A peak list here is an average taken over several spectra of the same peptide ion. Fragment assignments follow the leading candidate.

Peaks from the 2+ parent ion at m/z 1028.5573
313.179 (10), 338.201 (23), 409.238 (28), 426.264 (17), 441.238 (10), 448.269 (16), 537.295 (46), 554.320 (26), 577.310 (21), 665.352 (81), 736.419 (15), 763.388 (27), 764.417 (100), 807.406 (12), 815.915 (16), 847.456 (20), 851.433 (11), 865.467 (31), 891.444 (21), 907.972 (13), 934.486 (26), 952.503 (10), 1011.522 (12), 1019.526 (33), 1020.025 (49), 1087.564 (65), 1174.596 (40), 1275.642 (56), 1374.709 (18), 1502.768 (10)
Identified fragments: y4 = 448.269; y5 +E = 577.310; y6 +W = 763.388; y7 +Q = 891.444; y9 +PV = 1087.564; y10 +S = 1174.596; y11 +T = 1275.642; y12 +V = 1374.709; y13 +Q = 1502.768; y14++ +Q = 815.915; y15++ +A = 851.433; y16++ +L = 907.972; b4 = 426.264; b5 +Q = 554.320; y14-NH3++ = 807.406; b3-NH3 = 338.201; b4-NH3 = 409.238; b5-NH3 = 537.295; b6-NH3 = 665.352; b7-NH3 = 764.417; b8-NH3 = 865.467; b9-NH3 = 952.503; parent-NH3++ = 1020.025; int LAQ = 313.179; int LAQQ = 441.238
Possible sequences:
* QILAQQVTSPVQWETTVK: 99%
Mods: none
Elemental formula: C92H150N24O29
Theoretical neutral mass: 2055.1001 Da
Share of listed intensity explained: 88%
Bonds covered: 12 of 17

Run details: Origin (species): Zea mays. The experiment used CID for fragmentation.